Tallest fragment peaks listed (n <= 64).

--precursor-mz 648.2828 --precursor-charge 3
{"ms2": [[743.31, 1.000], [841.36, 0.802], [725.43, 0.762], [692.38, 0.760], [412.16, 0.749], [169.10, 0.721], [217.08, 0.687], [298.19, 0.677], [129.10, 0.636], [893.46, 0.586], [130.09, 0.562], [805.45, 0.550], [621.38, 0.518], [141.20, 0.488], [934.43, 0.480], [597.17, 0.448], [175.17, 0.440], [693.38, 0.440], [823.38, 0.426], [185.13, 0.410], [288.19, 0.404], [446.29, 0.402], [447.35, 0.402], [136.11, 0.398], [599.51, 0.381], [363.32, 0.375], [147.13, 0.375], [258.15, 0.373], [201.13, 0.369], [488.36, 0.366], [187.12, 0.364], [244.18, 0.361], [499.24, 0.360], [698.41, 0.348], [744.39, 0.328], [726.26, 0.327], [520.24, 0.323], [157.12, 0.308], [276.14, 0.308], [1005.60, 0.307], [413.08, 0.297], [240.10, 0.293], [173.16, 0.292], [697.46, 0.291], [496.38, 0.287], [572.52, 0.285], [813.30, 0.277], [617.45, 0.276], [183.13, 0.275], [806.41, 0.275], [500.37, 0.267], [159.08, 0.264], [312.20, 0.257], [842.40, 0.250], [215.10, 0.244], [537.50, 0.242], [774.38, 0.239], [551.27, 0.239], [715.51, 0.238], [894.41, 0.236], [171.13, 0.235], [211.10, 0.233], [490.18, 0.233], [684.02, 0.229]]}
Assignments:
- y1-H2O, 129.10
- y1, 147.13
- b3-H3PO4²⁺, 157.12
- b2, 244.18
- y2, 276.14
- b9-H2O²⁺, 496.38
- b5-H3PO4, 499.24
- y4, 520.24
- b5, 597.17
- b11-H2O²⁺, 617.45
- y5, 621.38
- y6, 692.38
- y6 M+1, 693.38
- y7, 805.45
- y7 M+1, 806.41
- b7-H2O, 823.38
- b7, 841.36
- b7 M+1, 842.40
- y8, 934.43
- y9, 1005.60
Match: KDS(+79.97)EGPFPAEIATDEEK
Chance of being right: 0.99
Modified residues: phosphorylation on S3
Theoretical neutral mass: 1941.8245 Da
Explained intensity: 33%
From protein: Paralemmin-3 (Palm3, A2TJV2)
Taxon: Mus musculus
Stretches of unproven order: K1-D2, S3-G5, P6-F7, D14-E15

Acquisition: Organism(s): Mus musculus. Which instrument? Orbitrap Fusion Lumos. Fragment m/z values are accurate only to about 0.5.